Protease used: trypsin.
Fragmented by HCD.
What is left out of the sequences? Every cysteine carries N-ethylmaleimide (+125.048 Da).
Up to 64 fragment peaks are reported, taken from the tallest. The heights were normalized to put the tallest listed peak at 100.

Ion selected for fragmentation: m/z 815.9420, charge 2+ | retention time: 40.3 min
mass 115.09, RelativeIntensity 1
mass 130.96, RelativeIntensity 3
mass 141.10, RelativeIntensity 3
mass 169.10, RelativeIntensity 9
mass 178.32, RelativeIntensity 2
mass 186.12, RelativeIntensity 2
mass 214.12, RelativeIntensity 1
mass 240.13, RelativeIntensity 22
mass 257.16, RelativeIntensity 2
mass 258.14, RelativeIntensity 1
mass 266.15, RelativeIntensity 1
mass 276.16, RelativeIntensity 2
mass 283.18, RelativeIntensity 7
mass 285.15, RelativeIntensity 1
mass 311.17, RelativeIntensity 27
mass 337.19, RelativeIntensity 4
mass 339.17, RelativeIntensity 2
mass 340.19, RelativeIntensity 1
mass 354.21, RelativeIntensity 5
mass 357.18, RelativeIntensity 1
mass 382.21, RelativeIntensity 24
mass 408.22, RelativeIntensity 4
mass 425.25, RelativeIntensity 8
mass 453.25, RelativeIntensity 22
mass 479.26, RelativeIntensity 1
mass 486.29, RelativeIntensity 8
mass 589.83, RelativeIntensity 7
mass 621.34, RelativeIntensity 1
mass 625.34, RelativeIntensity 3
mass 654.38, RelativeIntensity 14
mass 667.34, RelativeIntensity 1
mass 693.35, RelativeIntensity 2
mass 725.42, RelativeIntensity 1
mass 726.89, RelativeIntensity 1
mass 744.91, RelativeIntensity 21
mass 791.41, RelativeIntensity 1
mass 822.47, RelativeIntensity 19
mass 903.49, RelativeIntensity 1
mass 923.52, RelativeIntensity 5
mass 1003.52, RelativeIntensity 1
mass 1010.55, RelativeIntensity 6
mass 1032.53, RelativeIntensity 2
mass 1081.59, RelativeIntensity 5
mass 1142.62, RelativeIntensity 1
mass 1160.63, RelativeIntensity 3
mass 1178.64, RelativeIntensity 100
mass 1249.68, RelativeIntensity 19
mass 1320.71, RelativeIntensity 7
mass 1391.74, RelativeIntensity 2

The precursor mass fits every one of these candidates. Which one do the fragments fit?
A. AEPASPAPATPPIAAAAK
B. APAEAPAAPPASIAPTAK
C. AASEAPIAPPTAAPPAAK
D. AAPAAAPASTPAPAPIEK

Candidate D, AAPAAAPASTPAPAPIEK. Totals of matched b and y ions: 0 for A, 3 for B, 1 for C and 20 for D.

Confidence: 0.99
Assignments: 115.09 a2, 141.10 int AP-CO, 169.10 int AP, 214.12 int AAA, 240.13 b3, 258.14 y2-H2O, 266.15 int PAP, 276.16 y2, 283.18 a4, 311.17 b4, 337.19 int PAPA, 340.19 int PIE, 354.21 a5, 357.18 int PAST, 382.21 b5, 408.22 int PAAAP, 425.25 a6, 453.25 b6, 479.26 int PAAAPA, 486.29 y4, 589.83 y12(2+), 621.34 b8, 625.34 y13(2+), 654.38 y6, 725.42 y7, 744.91 y16(2+), 791.41 b10-H2O, 822.47 y8, 923.52 y9, 1010.55 y10, 1081.59 y11, 1160.63 y12-H2O, 1178.64 y12, 1249.68 y13, 1320.71 y14, 1391.74 y15